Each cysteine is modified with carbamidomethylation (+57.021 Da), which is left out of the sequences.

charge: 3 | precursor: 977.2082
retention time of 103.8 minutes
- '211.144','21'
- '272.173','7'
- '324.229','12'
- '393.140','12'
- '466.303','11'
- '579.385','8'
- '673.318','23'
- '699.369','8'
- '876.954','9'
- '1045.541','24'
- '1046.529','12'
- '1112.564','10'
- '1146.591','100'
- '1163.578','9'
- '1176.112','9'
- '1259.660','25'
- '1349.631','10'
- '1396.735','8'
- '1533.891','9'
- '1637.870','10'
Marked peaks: 272.173 -> y2, 1045.541 -> y10, 1146.591 -> y11, 1259.660 -> y12, 1396.735 -> y13, 1637.870 -> y16, 876.954 -> y17^2+, 1176.112 -> y22^2+, 466.303 -> b5, 579.385 -> b6, 1533.891 -> b15, 211.144 -> internal-LP, 324.229 -> internal-LPL
ID: AALPLIKEELVN(+0.98)GIAHITGGGFIENVPR
Confidence: 85%
Runners-up: something else, probability 15%
Share of listed intensity explained: 75% | Bonds covered: 9 of 27 | Residues the ladder does not order: A1-L5, K7-V11, G13-A15, G19-V26, P27-R28

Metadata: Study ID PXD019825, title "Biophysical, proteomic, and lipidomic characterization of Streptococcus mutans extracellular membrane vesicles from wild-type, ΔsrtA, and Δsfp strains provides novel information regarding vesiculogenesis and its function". Organism of origin: Streptococcus mutans serotype C. Conditions of this sample: material: cytoplasmic membrane; medium: Terleckyj defined medium; genotype: srtA deletion. Digestion of the proteins employed trypsin. Instrument | Q Exactive HF.